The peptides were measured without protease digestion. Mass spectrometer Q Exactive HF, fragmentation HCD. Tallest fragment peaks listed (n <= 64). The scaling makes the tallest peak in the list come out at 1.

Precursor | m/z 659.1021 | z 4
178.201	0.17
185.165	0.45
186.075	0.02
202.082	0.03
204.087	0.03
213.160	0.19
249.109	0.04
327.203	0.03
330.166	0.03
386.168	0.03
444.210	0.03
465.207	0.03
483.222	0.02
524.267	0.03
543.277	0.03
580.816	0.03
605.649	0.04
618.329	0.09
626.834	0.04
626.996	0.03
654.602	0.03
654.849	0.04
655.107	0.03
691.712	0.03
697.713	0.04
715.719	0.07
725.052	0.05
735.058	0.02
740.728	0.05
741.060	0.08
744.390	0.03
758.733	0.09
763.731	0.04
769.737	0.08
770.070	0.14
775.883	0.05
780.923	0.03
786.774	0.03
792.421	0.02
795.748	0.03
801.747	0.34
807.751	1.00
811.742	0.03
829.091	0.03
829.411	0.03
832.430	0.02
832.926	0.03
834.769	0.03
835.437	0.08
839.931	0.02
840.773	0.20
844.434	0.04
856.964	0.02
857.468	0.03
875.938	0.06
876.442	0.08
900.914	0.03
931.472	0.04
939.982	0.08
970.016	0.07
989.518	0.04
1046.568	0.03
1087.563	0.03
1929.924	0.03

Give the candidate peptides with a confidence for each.
LVNSELVKSISQKPRVEENPHTE
Chance of being right: 99%

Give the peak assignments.
a2 185.17 | internal NS 202.08 | b2 213.16 | y2 249.11 | b3 327.20 | internal SEL 330.17 | y3 386.17 | internal NSEL 444.21 | y4-H2O 465.21 | y4 483.22 | b5 543.28 | y16^3+ 627.00 | precursor-H2O^4+ 654.60 | precursor-NH3^4+ 654.85 | y18^3+ 697.71 | y19^3+ 740.73 | y19^3+ iso1 741.06 | y20^3+ 769.74 | y20^3+ iso1 770.07 | y13^2+ 775.88 | y21^3+ 807.75 | y14^2+ 832.43 | y14^2+ iso1 832.93 | y22^3+ 840.77 | y15^2+ 875.94 | y15^2+ iso1 876.44 | y16-NH3^2+ 931.47 | y16^2+ 939.98 | y17^2+ 989.52

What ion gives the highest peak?
m/z 807.751 is labelled y21^3+, which refers to the last 21 residues (NSELVKSISQKPRVEENPHTE), charge 3+.